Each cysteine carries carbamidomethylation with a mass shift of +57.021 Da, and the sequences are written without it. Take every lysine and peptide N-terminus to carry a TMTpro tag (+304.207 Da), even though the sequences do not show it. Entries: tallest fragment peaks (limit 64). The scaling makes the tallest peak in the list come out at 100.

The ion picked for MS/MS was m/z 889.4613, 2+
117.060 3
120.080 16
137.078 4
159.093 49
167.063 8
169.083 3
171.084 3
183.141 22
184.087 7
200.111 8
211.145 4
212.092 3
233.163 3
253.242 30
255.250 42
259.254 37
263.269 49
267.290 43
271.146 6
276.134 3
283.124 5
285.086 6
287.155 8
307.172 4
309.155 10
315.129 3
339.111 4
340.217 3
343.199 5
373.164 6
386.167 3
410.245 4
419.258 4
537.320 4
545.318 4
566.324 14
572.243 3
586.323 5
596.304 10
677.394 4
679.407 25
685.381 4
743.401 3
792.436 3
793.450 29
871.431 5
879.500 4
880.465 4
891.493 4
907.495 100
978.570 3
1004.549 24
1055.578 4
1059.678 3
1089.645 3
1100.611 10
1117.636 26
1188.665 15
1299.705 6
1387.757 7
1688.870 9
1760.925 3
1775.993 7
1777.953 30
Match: NFINNPLAQADWA
Match confidence: 99%
PTMs: only the fixed ones; Formula: C75[13C]7H121N19[15N]2O23; Calculated monoisotopic mass: 1776.9120 Da; Mass error: -2.2 ppm; Intensity explained: 48%; Order not fixed by the main ion series: Q9-A10
Ion assignments: immonium F (120.080); immonium W (159.093); int(PL) (211.145); y2 (276.134); int(QAD) (315.129); int(AQAD) (386.167); b1 (419.258); b2 (566.324); y5-H2O (572.243); int(PLAQAD) (596.304); b3 (679.407); b4 (793.450); y8 (871.431); a5 (879.500); precursor-H2O 2+ (880.465); b5 (907.495); b6 (1004.549); b7-NH3 (1100.611); b7 (1117.636); b8 (1188.665); b9-NH3 (1299.705); b10 (1387.757); b12 (1688.870)

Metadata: Organism(s): Cricetulus griseus. Experimental condition: run type: fraction series; strain: CHO-K1 GS; material: cells; extract: tryptic peptides, high pH reversed-phase fraction; fraction: fraction 3. The digest was prepared with trypsin. Recorded on timsTOF Pro.